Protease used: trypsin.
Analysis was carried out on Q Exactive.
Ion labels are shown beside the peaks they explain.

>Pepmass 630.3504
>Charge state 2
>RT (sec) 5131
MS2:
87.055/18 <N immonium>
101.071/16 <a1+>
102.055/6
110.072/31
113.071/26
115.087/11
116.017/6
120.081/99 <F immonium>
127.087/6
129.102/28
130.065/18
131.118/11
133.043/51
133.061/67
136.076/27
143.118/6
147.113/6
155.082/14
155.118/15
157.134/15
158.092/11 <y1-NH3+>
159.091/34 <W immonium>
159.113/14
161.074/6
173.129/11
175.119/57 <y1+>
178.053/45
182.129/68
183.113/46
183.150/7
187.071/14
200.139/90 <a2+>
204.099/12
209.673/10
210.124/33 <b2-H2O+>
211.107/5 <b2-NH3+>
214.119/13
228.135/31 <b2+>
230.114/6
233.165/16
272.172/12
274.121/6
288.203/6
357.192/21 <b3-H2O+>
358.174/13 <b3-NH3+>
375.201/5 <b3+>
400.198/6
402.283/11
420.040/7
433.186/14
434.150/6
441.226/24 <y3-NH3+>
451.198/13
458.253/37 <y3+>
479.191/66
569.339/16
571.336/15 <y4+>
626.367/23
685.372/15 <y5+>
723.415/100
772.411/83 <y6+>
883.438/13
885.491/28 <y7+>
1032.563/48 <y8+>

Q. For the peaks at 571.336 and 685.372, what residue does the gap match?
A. The spacing of 114.036 matches asparagine (N), whose residue mass is 114.043.

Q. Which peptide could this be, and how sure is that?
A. QVFISNLPWR
P(correct): 0.99
Other possibilities: -

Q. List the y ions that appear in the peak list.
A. y1, y3, y4, y5, y6, y7 and y8.

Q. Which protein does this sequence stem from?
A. Gbp1p protein, putative (BN1205_072100, B9PLQ7), residues 216 to 225.

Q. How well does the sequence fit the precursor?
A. Error in ppm: +3.2 (calculated m/z 630.3484).